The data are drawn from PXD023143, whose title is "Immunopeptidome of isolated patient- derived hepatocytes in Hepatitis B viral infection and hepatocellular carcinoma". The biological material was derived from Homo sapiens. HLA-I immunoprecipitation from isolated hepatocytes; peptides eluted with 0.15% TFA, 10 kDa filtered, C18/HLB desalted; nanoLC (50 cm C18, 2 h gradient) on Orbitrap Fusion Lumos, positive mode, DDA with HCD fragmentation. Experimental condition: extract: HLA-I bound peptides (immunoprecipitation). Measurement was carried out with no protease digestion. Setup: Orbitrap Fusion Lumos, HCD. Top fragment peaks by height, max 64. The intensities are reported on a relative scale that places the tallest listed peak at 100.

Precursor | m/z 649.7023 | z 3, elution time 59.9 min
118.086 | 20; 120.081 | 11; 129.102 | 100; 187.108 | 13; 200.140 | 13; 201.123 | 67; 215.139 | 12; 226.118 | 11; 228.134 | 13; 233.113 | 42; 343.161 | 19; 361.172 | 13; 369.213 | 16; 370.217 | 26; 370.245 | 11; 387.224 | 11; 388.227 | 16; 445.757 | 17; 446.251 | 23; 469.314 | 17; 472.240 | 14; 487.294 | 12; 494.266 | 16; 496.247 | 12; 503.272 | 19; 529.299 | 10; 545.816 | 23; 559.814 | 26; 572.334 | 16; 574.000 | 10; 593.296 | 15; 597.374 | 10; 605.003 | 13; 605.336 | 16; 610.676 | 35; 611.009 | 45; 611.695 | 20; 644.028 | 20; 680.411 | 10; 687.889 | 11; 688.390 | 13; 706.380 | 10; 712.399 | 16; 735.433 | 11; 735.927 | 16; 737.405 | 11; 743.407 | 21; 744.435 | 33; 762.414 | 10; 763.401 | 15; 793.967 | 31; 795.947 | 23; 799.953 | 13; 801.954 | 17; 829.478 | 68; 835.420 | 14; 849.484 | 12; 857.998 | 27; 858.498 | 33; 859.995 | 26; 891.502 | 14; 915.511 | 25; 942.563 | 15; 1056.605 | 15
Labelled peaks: 118.09 = y1 | 200.14 = internal AK | 201.12 = a2 | 228.13 = internal NI | 233.11 = y2 | 343.16 = y3-H2O | 361.17 = y3 | 370.25 = internal IGAK | 446.25 = b7++ | 469.31 = internal KLVQ | 472.24 = b4 | 494.27 = b8-H2O++ | 503.27 = b8++ | 559.81 = b9++ | 644.03 = p-NH3+++ | 687.89 = b12++ | 688.39 = b12++ M+1 | 735.43 = b13-H2O++ | 744.44 = b13++ | 763.40 = b6 | 793.97 = b14++ | 795.95 = y14++ | 829.48 = y8 | 849.48 = b15-NH3++ | 858.00 = b15++ | 858.50 = b15++ M+1 | 860.00 = y15++ | 891.50 = b7 | 915.51 = b16++ | 942.56 = y9 | 1056.61 = y10
ID: DLKDKYKNIGAKLVQDV
Confidence: firm, 99%
Mods: none
Matched intensity: 54%
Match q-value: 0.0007
Protein's organism: Homo sapiens
Order taken from the database: D1-L2, K5-Y6, G10-K12